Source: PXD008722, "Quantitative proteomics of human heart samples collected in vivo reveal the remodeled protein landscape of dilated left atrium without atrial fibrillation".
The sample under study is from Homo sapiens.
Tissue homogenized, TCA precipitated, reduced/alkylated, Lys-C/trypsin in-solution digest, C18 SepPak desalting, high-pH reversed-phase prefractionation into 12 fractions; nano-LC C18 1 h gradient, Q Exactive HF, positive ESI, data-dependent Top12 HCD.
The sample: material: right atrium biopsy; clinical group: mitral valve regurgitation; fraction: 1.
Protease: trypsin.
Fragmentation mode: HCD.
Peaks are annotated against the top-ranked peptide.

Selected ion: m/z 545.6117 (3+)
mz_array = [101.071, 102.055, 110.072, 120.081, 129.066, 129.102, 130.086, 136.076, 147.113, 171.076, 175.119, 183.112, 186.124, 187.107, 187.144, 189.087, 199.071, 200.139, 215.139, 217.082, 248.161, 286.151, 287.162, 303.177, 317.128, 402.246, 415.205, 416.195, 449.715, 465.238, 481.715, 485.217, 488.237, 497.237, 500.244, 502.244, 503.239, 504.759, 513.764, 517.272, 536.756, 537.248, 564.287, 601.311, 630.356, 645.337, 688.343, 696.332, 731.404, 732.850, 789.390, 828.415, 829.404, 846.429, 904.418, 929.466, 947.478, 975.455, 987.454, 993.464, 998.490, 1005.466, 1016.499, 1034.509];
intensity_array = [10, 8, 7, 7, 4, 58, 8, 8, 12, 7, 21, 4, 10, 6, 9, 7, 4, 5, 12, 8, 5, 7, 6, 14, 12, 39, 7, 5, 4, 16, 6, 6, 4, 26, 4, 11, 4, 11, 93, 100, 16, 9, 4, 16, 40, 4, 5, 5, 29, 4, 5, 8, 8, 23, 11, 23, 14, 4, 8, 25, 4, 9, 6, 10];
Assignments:
175.119  y1+
303.177  y2+
402.246  y3+
517.272  y4+
630.356  y5+
731.404  y6+
846.429  y7+
947.478  y8+
1034.509  y9+
186.124  b2+
502.244  b5+
601.311  b6+
688.343  b7+
789.390  b8+
904.418  b9+
1005.466  b10+
503.239  b10++
286.151  y2-NH3+
500.244  y4-NH3+
828.415  y7-H2O+
829.404  y7-NH3+
415.205  y7-NH3++
929.466  y8-H2O+
465.238  y8-H2O++
1016.499  y9-H2O+
485.217  b5-NH3+
987.454  b10-H2O+
171.076  internal ST-H2O
187.107  internal VS
187.144  internal TL-CO
189.087  internal ST
199.071  internal TD-H2O
215.139  internal TL
217.082  internal TD
317.128  internal GMQ
416.195  internal GMQV
101.071  immonium Q
Best candidate: GKGMQVSTDTLDVQR, 0.98
Modified residues: none
Error: +2.4 ppm
Intensity explained: 61%
Backbone bonds with an ion: 11 of 14
Source protein: Nebulette (NEBL, O76041)
Residues: 496-510
Taxon: Homo sapiens
Stretches of unproven order: G1-K2, G3-Q5